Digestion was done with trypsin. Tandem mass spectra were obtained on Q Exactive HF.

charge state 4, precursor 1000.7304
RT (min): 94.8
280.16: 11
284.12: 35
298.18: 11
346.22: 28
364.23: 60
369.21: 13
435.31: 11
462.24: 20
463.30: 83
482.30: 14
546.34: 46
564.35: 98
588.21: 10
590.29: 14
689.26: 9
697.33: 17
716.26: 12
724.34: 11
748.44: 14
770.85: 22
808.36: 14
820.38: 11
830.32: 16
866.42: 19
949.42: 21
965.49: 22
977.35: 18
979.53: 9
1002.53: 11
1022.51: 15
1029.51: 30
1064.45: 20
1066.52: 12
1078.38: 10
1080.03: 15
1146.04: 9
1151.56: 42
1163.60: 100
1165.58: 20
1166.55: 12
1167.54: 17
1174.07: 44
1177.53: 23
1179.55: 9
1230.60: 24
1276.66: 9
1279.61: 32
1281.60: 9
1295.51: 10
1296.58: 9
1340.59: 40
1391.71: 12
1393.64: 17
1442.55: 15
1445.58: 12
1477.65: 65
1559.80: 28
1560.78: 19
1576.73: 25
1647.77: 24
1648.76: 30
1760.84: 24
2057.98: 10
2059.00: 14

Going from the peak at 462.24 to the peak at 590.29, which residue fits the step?
gap=128.05; residue=glutamine (Q); residue mass=128.06

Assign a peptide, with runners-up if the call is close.
#1 HLIVTPSGC[+57.0215]GEQNM[+15.9949]IGMTPTVIAVHYLDETEQWEK (confidence 0.98)

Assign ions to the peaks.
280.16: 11 [int(VTP-H2O)]
284.12: 35 [?]
298.18: 11 [int(VTP)]
346.22: 28 [b3-H2O]
364.23: 60 [b3]
369.21: 13 [?]
435.31: 11 [a4]
462.24: 20 [y3]
463.30: 83 [b4]
482.30: 14 [int(PTVIA)]
546.34: 46 [b5-H2O]
564.35: 98 [b5]
588.21: 10 [int(PSGC[+57.0215]GE)]
590.29: 14 [y4]
689.26: 9 [?]
697.33: 17 [b13²⁺]
716.26: 12 [?]
724.34: 11 [?]
748.44: 14 [b7]
770.85: 22 [b14²⁺]
808.36: 14 [?]
820.38: 11 [y6]
830.32: 16 [?]
866.42: 19 [?]
949.42: 21 [y7]
965.49: 22 [b9]
977.35: 18 [?]
979.53: 9 [?]
1002.53: 11 [?]
1022.51: 15 [b10]
1029.51: 30 [y17²⁺]
1064.45: 20 [y8]
1066.52: 12 [?]
1078.38: 10 [?]
1080.03: 15 [y18²⁺]
1146.04: 9 [?]
1151.56: 42 [b11]
1163.60: 100 [?]
1165.58: 20 [?]
1166.55: 12 [?]
1167.54: 17 [?]
1174.07: 44 [y20²⁺]
1177.53: 23 [y9]
1179.55: 9 [?]
1230.60: 24 [y21²⁺]
1276.66: 9 [?]
1279.61: 32 [b12]
1281.60: 9 [?]
1295.51: 10 [?]
1296.58: 9 [?]
1340.59: 40 [y10]
1391.71: 12 [?]
1393.64: 17 [b13]
1442.55: 15 [?]
1445.58: 12 [?]
1477.65: 65 [y11]
1559.80: 28 [?]
1560.78: 19 [?]
1576.73: 25 [y12]
1647.77: 24 [y13]
1648.76: 30 [y13 M+1]
1760.84: 24 [y14]
2057.98: 10 [y17]
2059.00: 14 [?]